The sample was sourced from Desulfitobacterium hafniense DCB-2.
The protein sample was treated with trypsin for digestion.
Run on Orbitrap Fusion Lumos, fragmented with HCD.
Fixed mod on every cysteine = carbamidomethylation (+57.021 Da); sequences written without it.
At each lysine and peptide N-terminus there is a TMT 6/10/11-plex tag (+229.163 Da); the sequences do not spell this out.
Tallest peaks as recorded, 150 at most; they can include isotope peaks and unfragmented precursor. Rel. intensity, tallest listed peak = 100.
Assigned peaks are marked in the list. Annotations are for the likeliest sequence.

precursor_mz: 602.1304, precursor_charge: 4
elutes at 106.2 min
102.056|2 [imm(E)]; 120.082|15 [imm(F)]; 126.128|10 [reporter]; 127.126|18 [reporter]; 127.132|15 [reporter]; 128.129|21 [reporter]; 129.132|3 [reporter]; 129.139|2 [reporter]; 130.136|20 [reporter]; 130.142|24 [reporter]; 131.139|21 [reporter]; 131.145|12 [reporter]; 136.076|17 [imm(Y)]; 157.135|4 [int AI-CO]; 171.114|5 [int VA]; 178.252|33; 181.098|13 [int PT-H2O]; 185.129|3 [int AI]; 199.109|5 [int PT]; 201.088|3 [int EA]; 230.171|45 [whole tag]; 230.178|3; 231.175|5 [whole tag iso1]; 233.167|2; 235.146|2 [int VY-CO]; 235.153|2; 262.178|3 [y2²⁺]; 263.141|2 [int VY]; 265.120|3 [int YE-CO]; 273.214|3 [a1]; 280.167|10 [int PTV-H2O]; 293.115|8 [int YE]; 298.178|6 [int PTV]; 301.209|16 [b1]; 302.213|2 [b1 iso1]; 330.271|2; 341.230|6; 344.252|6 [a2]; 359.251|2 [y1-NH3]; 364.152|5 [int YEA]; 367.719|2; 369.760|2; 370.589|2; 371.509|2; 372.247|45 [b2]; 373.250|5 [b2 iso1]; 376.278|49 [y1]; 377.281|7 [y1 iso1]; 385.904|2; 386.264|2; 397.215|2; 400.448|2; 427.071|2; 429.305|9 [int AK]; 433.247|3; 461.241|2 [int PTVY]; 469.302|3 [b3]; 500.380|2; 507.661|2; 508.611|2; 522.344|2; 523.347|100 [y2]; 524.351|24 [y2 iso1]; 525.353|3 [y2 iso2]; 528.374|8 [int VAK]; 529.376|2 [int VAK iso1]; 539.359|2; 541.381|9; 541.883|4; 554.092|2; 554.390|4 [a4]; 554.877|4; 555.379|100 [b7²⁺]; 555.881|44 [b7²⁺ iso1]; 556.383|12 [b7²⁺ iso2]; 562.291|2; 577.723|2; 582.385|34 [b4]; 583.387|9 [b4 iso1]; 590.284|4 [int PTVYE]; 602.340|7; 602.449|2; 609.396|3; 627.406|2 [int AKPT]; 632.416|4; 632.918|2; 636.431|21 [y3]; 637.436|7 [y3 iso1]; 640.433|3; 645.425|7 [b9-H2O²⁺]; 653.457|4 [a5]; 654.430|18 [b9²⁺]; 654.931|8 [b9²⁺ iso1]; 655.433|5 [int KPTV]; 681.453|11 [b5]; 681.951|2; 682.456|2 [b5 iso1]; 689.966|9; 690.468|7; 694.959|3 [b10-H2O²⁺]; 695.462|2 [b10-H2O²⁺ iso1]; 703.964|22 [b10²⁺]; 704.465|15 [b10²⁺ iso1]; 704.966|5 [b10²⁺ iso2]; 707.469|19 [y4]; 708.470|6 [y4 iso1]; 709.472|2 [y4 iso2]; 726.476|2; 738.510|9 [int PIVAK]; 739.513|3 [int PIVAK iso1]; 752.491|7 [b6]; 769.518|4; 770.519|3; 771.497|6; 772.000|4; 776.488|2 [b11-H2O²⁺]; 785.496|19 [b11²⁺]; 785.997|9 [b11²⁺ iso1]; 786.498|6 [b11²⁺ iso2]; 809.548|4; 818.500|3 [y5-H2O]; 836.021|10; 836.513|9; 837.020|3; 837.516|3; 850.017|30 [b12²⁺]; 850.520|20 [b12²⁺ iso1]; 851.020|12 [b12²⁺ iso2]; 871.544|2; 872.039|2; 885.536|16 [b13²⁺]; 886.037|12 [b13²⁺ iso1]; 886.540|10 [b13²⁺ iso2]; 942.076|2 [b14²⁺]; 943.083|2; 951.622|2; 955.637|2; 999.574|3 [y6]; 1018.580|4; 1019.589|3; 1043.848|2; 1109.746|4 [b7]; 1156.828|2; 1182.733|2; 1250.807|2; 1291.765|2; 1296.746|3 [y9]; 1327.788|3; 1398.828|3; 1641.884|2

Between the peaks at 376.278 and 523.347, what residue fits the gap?
A residue mass of 147.068, that of phenylalanine (F), matches the observed gap of 147.069.

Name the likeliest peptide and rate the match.
AAPIVAKPTVYEAIFK
Estimated confidence: 99%

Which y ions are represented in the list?
y1, y2, y3, y4, y6 and y9.

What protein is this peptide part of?
L-lactate permease (Dhaf_3406, B8FPJ2), residues 344 to 359.

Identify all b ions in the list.
b1, b2, b3, b4, b5, b6, b7, b9, b10, b11, b12, b13 and b14.